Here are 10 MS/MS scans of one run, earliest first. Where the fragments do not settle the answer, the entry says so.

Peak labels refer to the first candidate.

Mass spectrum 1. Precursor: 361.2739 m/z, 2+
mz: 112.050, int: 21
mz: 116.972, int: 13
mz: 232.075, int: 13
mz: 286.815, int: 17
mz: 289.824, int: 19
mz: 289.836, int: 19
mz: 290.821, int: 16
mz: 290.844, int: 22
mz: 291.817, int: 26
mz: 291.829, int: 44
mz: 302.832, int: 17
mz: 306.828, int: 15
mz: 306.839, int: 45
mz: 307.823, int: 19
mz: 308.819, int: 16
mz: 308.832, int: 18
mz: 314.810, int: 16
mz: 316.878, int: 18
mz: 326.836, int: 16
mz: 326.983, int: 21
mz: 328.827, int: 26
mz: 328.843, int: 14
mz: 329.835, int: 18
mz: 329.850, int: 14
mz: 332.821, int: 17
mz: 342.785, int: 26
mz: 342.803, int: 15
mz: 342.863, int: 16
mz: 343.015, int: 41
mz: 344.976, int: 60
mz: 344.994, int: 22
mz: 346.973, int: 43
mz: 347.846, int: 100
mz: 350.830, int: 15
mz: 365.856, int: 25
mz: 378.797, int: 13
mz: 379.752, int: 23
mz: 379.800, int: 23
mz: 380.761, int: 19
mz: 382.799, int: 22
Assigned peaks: none
Call: no peptide assigned

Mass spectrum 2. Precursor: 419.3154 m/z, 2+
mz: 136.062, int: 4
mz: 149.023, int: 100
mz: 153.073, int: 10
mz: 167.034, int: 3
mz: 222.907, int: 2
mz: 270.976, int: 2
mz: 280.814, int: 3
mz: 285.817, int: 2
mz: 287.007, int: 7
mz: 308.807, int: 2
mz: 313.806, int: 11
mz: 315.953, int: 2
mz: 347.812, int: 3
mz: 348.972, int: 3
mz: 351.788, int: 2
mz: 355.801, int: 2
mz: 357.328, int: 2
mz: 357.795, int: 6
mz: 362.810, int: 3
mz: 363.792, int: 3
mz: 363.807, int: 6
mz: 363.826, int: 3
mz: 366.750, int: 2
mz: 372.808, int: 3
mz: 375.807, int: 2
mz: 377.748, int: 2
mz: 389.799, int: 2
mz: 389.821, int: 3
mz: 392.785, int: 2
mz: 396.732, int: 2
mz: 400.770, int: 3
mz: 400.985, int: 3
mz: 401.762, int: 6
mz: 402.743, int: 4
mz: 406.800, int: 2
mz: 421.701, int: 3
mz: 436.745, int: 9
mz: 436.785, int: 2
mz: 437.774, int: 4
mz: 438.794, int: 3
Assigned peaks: none
Call: unidentified

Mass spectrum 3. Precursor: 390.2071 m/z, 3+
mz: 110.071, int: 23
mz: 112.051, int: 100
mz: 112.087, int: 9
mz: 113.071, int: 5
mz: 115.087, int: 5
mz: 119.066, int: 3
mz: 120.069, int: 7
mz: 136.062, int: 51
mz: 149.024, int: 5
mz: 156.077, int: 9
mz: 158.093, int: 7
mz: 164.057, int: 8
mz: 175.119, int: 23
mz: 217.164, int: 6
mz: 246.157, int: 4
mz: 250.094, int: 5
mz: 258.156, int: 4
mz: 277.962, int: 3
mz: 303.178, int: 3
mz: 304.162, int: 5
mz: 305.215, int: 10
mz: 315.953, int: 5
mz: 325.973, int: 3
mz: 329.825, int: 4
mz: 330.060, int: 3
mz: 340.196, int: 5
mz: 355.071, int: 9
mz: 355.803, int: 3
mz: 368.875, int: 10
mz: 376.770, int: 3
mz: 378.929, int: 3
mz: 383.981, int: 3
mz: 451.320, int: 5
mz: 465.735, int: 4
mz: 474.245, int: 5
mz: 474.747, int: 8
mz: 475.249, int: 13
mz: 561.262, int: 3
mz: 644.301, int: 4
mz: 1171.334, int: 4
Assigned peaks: none
Call: no peptide assigned

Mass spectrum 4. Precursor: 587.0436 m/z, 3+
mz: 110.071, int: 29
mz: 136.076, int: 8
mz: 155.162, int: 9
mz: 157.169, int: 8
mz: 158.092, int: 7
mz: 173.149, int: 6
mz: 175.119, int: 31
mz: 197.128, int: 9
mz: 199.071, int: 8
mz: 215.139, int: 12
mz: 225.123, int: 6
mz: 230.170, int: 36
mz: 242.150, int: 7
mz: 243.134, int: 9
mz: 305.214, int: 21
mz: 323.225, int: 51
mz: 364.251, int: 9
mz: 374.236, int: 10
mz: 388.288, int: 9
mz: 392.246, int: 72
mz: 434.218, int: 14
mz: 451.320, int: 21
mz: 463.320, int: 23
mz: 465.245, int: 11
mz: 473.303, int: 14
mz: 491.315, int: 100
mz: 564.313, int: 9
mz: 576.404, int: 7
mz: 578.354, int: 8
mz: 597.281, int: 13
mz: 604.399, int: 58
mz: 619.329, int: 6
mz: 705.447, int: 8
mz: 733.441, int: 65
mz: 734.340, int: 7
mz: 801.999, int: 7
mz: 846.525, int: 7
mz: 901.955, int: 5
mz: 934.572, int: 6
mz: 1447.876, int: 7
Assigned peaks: none
Call: no confident match

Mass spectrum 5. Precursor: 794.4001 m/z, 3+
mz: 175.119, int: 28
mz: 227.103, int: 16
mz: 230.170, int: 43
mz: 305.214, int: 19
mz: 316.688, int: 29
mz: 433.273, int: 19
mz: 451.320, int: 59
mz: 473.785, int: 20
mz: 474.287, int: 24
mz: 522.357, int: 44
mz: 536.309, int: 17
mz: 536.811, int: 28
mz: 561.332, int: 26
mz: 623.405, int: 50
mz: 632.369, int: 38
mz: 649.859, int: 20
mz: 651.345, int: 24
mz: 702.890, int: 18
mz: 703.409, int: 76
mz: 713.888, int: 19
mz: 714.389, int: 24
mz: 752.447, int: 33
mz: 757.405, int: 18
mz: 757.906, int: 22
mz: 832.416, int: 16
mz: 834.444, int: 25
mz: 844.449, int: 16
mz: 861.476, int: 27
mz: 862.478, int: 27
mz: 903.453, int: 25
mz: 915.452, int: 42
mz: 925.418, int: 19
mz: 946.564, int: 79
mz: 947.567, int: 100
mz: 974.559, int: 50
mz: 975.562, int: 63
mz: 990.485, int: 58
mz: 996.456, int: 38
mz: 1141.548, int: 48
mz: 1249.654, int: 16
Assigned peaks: none
Call: no reliable match
A peptide near this m/z would explain some peaks: [TMTpro]-C[Carbamidomethyl]SVC[Carbamidomethyl]GGAIMPEPGQEETVR, charge 3, m/z 794.38; its peaks: 175.119 is y1, 651.345 is b3, 915.452 is y8, 925.418 is b6, 996.456 is b7, 1141.548 is y10

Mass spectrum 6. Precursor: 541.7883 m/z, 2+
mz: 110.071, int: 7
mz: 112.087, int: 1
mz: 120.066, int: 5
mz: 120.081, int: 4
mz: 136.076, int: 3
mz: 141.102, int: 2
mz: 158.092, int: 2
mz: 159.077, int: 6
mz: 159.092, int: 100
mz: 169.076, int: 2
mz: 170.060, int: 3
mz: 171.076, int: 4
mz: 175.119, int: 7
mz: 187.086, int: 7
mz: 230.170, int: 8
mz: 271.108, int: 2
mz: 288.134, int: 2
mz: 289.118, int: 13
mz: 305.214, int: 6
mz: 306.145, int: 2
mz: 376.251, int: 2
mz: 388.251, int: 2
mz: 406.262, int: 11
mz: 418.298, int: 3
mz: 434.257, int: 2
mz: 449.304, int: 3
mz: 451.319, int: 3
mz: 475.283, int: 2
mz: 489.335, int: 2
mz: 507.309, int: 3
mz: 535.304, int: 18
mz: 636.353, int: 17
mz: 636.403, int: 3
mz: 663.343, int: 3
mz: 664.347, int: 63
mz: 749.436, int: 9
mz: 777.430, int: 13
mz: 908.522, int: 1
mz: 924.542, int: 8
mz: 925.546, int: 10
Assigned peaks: none
Call: unknown

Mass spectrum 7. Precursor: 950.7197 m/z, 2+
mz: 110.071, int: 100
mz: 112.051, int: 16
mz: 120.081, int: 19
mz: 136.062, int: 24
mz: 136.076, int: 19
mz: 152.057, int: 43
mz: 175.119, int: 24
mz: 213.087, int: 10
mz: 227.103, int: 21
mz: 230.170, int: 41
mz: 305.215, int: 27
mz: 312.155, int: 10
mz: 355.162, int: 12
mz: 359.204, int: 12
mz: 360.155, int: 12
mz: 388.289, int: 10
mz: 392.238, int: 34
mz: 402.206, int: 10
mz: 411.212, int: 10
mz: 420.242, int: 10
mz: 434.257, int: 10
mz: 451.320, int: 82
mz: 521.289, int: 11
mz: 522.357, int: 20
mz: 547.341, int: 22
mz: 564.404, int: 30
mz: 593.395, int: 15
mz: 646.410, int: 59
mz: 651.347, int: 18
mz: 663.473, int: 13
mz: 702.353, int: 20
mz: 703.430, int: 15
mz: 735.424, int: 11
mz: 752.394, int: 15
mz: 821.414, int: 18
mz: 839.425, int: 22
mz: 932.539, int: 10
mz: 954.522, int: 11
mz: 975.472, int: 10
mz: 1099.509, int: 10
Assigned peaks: none
Call: no confident match

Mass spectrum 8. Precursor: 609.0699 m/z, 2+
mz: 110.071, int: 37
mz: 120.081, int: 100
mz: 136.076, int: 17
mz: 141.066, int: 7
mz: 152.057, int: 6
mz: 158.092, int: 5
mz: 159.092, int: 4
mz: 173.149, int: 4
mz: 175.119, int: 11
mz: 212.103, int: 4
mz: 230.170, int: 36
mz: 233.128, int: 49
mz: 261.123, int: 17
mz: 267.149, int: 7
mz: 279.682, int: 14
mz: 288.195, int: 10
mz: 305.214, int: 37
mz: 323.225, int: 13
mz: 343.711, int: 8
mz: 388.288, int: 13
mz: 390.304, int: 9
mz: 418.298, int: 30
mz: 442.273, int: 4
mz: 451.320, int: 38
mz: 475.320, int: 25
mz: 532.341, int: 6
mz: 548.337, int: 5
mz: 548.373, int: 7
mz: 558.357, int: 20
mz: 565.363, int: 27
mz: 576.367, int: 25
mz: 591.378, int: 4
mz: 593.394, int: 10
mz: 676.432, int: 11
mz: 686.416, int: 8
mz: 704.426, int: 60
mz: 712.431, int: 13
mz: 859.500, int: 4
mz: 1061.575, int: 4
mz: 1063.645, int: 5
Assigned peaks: none
Call: none found

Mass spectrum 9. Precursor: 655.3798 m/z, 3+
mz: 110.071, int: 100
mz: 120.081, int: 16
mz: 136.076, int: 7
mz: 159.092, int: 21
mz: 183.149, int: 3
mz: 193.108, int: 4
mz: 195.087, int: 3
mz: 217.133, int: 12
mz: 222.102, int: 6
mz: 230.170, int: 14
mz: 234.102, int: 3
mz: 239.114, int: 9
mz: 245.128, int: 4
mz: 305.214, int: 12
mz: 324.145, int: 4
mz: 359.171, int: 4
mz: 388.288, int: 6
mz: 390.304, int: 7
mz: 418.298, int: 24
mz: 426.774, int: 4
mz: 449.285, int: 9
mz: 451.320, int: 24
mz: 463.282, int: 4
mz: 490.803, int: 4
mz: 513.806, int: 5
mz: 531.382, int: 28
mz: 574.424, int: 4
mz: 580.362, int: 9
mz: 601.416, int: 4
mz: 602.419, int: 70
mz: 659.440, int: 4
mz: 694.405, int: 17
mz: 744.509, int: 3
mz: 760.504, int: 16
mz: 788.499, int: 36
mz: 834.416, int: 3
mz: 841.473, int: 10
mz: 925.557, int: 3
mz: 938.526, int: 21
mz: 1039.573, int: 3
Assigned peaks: none
Call: not identified

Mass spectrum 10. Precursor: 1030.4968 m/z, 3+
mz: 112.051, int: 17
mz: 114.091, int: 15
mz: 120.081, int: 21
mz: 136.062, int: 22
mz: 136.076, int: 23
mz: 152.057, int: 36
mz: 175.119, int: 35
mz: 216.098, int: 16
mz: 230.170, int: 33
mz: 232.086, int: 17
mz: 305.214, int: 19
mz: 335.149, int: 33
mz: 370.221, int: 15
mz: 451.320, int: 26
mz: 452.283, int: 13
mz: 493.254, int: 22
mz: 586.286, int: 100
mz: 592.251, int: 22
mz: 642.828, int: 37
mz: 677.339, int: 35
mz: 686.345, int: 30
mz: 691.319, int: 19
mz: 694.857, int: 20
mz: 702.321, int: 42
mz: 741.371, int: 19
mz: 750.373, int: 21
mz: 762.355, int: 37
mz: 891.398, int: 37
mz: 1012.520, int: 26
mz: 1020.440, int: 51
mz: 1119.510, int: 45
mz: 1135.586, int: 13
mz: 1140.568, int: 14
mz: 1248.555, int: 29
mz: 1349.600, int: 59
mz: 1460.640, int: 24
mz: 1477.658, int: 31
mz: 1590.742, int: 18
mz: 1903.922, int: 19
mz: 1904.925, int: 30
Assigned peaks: none
Call: unknown

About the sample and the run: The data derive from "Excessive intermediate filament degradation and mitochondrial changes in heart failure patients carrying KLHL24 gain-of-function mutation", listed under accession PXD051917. The sample comes from Homo sapiens. Enzyme used for proteolysis: trypsin. Instrument: Orbitrap Exploris 480 (fragmentation by HCD).